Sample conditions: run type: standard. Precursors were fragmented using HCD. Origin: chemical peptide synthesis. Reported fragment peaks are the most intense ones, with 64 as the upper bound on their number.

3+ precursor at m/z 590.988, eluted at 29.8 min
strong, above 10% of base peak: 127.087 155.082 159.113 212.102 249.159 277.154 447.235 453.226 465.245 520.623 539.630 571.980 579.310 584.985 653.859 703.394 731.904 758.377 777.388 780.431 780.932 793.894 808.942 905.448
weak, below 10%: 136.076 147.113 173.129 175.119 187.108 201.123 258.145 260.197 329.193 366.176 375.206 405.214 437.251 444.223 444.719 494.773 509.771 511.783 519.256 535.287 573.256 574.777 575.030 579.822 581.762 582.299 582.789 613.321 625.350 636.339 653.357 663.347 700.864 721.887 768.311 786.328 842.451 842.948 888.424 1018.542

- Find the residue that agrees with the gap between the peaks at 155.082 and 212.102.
  The peaks are 57.020 apart, matching glycine (G) with residue mass 57.021.

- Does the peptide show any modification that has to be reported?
  No, there is none to report.

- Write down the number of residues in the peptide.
  It has 19 residues.

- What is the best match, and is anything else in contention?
  GPGPGVGARPAAGLFHPGR
Est. probability: 99%
Other candidates: none

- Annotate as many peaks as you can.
  a2	127.09
b2	155.08
y1	175.12
b3	212.10
y3	329.19
b5	366.18
b9(2+)	375.21
a6	437.25
b6-H2O	447.24
b6	465.25
b12(2+)	494.77
y10(2+)	511.78
y16(3+)	520.62
y17(3+)	539.63
y18(3+)	571.98
b14(2+)	579.82
parent-H2O(3+)	584.99
y5	613.32
y12(2+)	625.35
b15(2+)	653.36
y13(2+)	653.86
y14(2+)	703.39
b16(2+)	721.89
y15(2+)	731.90
y16(2+)	780.43
y16(2+) iso1	780.93
y17(2+)	808.94